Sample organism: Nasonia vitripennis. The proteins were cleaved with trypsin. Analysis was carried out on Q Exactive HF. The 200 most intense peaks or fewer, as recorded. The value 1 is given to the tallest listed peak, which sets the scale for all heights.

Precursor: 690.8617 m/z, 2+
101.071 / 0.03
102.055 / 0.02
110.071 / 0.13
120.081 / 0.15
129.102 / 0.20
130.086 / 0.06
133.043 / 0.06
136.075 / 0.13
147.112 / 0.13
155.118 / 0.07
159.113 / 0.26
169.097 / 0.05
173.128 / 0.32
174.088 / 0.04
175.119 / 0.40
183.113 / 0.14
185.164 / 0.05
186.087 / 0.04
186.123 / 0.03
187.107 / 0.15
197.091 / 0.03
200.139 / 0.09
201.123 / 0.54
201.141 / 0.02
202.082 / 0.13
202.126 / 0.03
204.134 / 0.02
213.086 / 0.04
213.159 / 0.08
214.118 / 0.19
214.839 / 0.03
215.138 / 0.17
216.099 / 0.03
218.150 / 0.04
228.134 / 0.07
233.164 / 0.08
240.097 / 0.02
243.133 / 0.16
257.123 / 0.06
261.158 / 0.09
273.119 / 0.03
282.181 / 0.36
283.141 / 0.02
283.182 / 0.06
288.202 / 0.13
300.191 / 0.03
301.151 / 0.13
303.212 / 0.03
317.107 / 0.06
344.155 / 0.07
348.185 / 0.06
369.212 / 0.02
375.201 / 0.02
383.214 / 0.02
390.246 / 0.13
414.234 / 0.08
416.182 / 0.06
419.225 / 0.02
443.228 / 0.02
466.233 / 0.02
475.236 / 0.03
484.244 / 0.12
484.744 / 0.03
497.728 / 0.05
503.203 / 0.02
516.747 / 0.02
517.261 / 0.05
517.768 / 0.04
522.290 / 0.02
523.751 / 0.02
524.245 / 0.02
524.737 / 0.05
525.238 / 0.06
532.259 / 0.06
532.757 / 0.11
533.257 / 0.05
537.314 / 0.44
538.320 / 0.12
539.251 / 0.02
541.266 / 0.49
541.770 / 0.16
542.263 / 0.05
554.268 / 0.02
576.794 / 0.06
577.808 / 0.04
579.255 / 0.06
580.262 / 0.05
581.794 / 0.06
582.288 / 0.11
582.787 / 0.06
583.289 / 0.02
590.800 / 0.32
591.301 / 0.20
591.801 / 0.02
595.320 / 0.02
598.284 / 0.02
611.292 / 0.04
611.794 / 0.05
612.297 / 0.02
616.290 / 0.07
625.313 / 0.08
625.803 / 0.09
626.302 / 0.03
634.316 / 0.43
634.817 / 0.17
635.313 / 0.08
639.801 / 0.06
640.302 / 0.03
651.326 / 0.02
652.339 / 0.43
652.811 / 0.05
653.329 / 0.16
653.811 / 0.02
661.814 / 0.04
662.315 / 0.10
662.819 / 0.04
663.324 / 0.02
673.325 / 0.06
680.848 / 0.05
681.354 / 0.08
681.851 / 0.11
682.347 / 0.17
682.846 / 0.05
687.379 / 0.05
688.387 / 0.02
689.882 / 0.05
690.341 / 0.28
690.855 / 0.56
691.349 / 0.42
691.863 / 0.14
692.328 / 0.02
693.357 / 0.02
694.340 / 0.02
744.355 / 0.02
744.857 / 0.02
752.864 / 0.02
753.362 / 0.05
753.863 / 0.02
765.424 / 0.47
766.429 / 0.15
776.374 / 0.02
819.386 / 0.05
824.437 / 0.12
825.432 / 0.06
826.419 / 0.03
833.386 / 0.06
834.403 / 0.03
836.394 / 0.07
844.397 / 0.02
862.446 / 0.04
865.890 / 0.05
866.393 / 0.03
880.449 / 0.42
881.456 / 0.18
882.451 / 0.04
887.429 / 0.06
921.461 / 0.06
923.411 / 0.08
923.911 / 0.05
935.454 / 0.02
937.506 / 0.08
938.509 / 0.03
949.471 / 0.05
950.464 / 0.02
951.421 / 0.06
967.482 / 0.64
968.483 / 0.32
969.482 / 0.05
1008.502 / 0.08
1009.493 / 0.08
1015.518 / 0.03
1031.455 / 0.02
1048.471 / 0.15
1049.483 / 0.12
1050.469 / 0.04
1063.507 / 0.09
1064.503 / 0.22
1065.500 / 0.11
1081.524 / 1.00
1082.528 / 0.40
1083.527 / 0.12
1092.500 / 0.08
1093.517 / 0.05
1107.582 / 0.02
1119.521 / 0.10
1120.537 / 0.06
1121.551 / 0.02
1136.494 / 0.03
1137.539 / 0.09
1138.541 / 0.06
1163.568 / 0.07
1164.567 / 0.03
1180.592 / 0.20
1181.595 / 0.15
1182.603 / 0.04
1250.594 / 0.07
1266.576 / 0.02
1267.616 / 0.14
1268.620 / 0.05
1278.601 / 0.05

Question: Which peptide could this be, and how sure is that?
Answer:
1. LSVNSDIDFSKR 0.99

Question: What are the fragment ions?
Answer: 120.081 imm(F), 159.113 internal SV-CO, 169.097 internal SV-H2O, 173.128 a(2), 174.088 internal NS-CO, 175.119 y(1), 183.113 b(2)-H2O, 186.123 internal VN-CO, 187.107 internal SV, 201.123 b(2), 202.082 internal NS, 202.126 b(2) isotope, 214.118 internal VN, 282.181 b(3)-H2O, 283.141 internal SVN-H2O, 283.182 b(3)-H2O isotope, 300.191 b(3), 301.151 internal SVN, 303.212 y(2), 317.107 internal NSD, 383.214 y(6)(2+), 390.246 y(3), 414.234 b(4), 475.236 y(8)-H2O(2+), 484.244 y(8)(2+), 484.744 y(8)(2+) isotope, 532.259 y(9)-H2O(2+), 532.757 y(9)-NH3(2+), 533.257 y(9)-NH3(2+) isotope, 537.314 y(4), 538.320 y(4) isotope, 541.266 y(9)(2+), 541.770 y(9)(2+) isotope, 581.794 y(10)-H2O(2+), 582.288 y(10)-NH3(2+), 582.787 y(10)-NH3(2+) isotope, 583.289 y(10)-NH3(2+) 2nd isotope, 590.800 y(10)(2+), 591.301 y(10)(2+) isotope, 591.801 y(10)(2+) 2nd isotope, 598.284 b(6)-H2O, 616.290 b(6), 625.313 y(11)-H2O(2+), 625.803 y(11)-NH3(2+), 626.302 y(11)-NH3(2+) isotope, 634.316 y(11)(2+), 634.817 y(11)(2+) isotope, 635.313 y(11)(2+) 2nd isotope, 652.339 y(5), 681.851 precursor-H2O(2+), 682.347 precursor-NH3(2+), 682.846 precursor-NH3(2+) isotope, 690.855 precursor(2+), 765.424 y(6), 766.429 y(6) isotope, 844.397 b(8), 862.446 y(7)-H2O, 880.449 y(7), 881.456 y(7) isotope, 949.471 y(8)-H2O, 967.482 y(8), 968.483 y(8) isotope, 969.482 y(8) 2nd isotope, 1063.507 y(9)-H2O, 1064.503 y(9)-NH3, 1065.500 y(9)-NH3 isotope, 1081.524 y(9), 1082.528 y(9) isotope, 1083.527 y(9) 2nd isotope, 1163.568 y(10)-NH3, 1164.567 y(10)-NH3 isotope, 1180.592 y(10), 1181.595 y(10) isotope, 1182.603 y(10) 2nd isotope, 1250.594 y(11)-NH3, 1267.616 y(11), 1268.620 y(11) isotope